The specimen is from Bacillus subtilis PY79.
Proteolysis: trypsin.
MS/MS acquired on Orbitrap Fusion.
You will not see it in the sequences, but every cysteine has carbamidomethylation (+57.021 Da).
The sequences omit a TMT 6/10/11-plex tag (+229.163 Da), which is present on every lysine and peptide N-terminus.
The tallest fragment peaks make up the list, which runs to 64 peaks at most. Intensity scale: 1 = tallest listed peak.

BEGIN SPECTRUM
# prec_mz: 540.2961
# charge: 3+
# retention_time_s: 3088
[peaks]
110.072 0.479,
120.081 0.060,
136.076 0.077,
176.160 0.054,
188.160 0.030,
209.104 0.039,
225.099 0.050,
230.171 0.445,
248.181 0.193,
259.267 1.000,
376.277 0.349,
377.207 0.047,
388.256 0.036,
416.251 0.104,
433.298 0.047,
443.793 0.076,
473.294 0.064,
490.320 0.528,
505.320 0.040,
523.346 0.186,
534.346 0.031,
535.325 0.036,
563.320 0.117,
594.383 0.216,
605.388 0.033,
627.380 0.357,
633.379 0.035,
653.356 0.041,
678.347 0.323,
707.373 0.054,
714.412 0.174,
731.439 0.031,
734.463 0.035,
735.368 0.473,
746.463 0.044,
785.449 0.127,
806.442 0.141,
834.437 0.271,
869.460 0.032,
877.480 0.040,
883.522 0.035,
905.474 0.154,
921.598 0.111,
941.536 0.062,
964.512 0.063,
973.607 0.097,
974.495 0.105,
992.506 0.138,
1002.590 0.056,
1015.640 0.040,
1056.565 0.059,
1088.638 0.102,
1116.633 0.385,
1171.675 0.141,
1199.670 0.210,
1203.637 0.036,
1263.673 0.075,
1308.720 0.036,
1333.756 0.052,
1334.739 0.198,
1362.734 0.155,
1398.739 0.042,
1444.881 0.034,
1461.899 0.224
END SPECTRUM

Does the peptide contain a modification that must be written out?
Yes, report deamidation on N3.

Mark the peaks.
490.32	y2
110.07	immonium H
735.37	b4
230.17	cleaved tag
627.38	y3
376.28	y1
678.35	b3
834.44	b5
714.41	y4
905.47	b6
806.44	a5
992.51	b7
785.45	y5
563.32	b2
974.50	b7-H2O
416.25	b1
473.29	y2-NH3
964.51	a7
941.54	y7
120.08	immonium F
1056.57	y8
707.37	a4
225.10	int. SH
877.48	a6
535.33	a2
1203.64	y9
388.26	a1

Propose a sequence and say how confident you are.
WFN(deam)GVASHNK [high]

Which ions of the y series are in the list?
y1, y2, y3, y4, y5, y7, y8 and y9.

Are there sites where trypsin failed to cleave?
None were missed.

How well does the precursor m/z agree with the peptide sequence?
Theory gives m/z 540.2963; the error is then -0.3 ppm.

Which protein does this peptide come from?
Phospholipase YtpA (ytpA, O34705), residues 217 to 226.